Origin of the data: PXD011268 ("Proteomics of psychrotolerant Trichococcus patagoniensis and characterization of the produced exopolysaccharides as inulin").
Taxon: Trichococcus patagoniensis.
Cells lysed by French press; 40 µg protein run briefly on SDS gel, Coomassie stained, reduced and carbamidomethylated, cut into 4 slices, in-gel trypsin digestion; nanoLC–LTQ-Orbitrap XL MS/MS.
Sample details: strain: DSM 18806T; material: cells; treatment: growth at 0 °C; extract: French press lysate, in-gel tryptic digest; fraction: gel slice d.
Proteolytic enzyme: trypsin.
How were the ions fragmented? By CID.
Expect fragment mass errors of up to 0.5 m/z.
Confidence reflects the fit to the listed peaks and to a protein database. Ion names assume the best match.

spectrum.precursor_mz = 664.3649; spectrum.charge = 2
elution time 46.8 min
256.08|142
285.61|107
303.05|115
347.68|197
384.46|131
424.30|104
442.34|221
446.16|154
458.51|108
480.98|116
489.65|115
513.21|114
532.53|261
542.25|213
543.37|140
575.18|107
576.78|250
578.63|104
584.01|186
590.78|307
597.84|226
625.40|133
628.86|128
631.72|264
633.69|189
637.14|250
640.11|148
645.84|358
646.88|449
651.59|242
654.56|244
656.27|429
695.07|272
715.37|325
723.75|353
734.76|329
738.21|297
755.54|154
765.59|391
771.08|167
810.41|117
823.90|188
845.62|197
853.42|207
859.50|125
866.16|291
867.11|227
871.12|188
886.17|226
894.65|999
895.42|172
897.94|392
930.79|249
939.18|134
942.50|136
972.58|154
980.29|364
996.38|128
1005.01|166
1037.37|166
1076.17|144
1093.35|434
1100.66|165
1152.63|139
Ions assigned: 575.18 (y5); 738.21 (y6 +Y); 980.29 (y8 +LE); 1093.35 (y9 +I); 866.16 (b7); 656.27 (p-NH3 2+)
Candidates, best first:
1) YAILEYLVESK, 0.90
Bond coverage: 5 of 10
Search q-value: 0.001
From protein: Fur family peroxide stress response transcriptional regulator (C8U37_102176, A0A2T5IQH7)
Protein positions: 25-35
Species: Trichococcus patagoniensis
Stretches of unproven order: Y1-A2, L4-E5, V8-K11